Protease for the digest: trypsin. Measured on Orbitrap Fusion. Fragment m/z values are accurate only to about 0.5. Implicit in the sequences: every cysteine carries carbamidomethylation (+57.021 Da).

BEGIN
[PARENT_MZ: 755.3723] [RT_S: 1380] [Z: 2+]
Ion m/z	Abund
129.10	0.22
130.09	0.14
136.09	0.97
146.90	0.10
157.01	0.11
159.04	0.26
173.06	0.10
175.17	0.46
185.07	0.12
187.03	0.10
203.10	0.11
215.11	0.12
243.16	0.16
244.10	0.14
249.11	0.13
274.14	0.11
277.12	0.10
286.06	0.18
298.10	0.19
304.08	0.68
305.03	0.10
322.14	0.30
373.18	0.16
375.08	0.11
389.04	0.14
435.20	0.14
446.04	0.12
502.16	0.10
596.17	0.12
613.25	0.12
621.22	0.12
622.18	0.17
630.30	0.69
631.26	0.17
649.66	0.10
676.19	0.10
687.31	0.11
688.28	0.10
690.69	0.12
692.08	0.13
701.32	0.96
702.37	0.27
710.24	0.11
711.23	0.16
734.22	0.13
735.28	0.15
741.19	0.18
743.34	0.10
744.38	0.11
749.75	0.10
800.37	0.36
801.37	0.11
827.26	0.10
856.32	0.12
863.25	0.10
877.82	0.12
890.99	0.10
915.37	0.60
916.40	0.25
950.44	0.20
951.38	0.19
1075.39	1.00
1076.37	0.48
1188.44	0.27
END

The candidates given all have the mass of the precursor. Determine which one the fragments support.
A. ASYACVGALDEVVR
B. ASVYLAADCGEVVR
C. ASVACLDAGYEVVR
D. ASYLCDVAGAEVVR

D, namely ASYLCDVAGAEVVR. b and y ions matched: 9 for A, 7 for B, 6 for C and 15 for D.

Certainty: high
Peak identities: [(136.09, "immonium Y"), (157.01, "y1-H2O+"), (159.04, "b2+"), (175.17, "y1+"), (274.14, "y2+"), (304.08, "b3-H2O+"), (322.14, "b3+"), (373.18, "y3+"), (435.20, "b4+"), (502.16, "y4+"), (613.25, "y6-NH3+"), (630.30, "y6+"), (631.26, "y6+ 13C"), (701.32, "y7+"), (702.37, "y7+ 13C"), (710.24, "b6+"), (800.37, "y8+"), (801.37, "y8+ 13C"), (915.37, "y9+"), (916.40, "y9+ 13C"), (1075.39, "y10+"), (1076.37, "y10+ 13C"), (1188.44, "y11+")]